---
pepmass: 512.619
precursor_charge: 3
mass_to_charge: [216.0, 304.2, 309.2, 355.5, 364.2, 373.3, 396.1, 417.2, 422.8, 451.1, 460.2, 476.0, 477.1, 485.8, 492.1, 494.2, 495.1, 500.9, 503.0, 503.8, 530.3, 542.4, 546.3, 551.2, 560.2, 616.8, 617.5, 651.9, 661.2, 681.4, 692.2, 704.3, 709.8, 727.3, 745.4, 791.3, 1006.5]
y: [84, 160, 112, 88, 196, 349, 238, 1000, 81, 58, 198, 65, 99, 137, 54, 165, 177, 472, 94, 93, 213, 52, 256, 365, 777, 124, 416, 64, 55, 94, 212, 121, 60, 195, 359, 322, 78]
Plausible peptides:
1. SKFESLVQSLIER [99%]
Mods: none; Calculated mass: 1534.8355 Da; Bonds covered: 9 of 12; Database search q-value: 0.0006; Protein's organism: Oryza sativa; Precursor neutral mass: 1534.835 Da
Fragment annotation: 216.0 [b2] | 304.2 [y2] | 309.2 [y5++] | 364.2 [y6-H2O++] | 373.3 [y6++] | 396.1 [b7++] | 417.2 [y3] | 422.8 [y7++] | 451.1 [b8-H2O++] | 460.2 [b8++] | 492.1 [b4] | 530.3 [y4] | 551.2 [b10-H2O++ or a5] | 560.2 [b10++] | 616.8 [b11++] | 617.5 [y5] | 651.9 [y11-H2O++] | 661.2 [y11++] | 681.4 [b12++] | 692.2 [b6] | 745.4 [y6] | 791.3 [b7] | 1006.5 [b9]

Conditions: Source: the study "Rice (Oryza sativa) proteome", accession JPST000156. The sample was sourced from Oryza sativa. The sample: material: undifferentiated cultured cells; extract: tryptic digest. Cleaved with trypsin. Recorded on LTQ Orbitrap. Fragment masses are of low resolution, good to about 0.5 m/z.